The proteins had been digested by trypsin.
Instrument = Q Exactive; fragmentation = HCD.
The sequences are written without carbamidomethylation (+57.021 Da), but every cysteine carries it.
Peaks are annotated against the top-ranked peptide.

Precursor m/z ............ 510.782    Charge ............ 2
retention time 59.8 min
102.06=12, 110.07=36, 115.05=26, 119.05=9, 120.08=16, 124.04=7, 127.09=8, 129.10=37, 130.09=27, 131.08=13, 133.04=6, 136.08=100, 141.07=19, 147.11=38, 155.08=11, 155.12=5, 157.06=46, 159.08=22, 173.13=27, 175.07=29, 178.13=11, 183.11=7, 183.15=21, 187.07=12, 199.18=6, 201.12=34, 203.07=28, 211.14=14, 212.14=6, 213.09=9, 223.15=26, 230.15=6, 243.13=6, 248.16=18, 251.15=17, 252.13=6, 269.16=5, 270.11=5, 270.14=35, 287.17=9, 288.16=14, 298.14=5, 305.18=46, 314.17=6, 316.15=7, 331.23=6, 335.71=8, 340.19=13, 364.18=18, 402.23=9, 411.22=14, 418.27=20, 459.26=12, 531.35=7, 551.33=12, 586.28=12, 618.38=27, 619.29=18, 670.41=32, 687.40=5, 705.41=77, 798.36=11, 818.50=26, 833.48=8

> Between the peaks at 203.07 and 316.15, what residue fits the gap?
The gap is 113.08, which matches leucine or isoleucine (L/I), residue mass 113.08.

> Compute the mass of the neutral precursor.
That works out to 1019.549 Da: (m/z − 1.00728) × 2.

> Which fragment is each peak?
y1 +K	147.11
y2 +T	248.16
y3 +G	305.18
y4 +I	418.27
y5 +L	531.35
y6 +S	618.38
y7 +S	705.41
y8 +I	818.50
b2 +SD	203.07
b3 +I	316.15
y1-18	129.10
y1-17	130.09
y2-18	230.15
y3-18	287.17
y7-18	687.40
b3-18	298.14
a2	175.07
a3	288.16

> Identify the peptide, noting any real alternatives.
SDISSLIGTK
Est. probability: 0.99
Also possible: none

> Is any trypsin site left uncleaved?
No missed sites.

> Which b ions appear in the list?
b2 and b3.